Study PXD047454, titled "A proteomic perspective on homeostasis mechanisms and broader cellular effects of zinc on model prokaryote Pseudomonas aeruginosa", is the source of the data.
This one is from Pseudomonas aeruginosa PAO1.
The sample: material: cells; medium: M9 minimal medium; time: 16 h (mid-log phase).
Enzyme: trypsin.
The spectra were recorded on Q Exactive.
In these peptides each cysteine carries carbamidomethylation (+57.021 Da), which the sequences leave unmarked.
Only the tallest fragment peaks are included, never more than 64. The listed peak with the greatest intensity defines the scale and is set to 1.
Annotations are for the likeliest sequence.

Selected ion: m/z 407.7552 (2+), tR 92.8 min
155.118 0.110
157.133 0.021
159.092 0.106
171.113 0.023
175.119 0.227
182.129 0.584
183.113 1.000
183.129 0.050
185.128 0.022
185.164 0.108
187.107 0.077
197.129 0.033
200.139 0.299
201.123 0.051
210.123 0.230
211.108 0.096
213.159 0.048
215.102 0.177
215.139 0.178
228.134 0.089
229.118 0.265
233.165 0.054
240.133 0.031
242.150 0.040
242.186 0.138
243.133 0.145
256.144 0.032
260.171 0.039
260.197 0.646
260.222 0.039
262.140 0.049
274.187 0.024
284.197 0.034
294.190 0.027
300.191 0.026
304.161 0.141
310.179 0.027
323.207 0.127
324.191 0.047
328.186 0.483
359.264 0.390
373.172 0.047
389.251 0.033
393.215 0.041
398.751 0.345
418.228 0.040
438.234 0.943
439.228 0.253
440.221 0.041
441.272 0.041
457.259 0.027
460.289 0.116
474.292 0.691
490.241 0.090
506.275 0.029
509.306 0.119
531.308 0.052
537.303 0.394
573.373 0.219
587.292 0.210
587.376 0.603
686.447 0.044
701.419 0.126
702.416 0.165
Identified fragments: 185.164 int VL-CO; 187.107 int DV-CO; 200.139 a2; 201.123 int LD-CO; 210.123 b2-H2O; 211.108 b2-NH3; 213.159 int VL; 215.102 int DV; 228.134 b2; 229.118 int LD; 242.186 y2-H2O; 260.197 y2; 294.190 y5++; 323.207 b3-H2O; 324.191 b3-NH3; 328.186 int VLD; 359.264 y3; 398.751 prec-H2O++; 438.234 b4-H2O; 441.272 int LDVL; 474.292 y4; 537.303 b5-H2O; 587.376 y5; 686.447 y6
Suggested sequence: QVLDVLK (0.50); else QVLDVIK (0.50)
The sequence fits with Ile and with Leu.
Looks chimeric with: LELALTR/2 at m/z 408.25, with 175.119 y1; 243.133 b2; 389.251 y3; 460.289 y4; 573.373 y5; 702.416 y6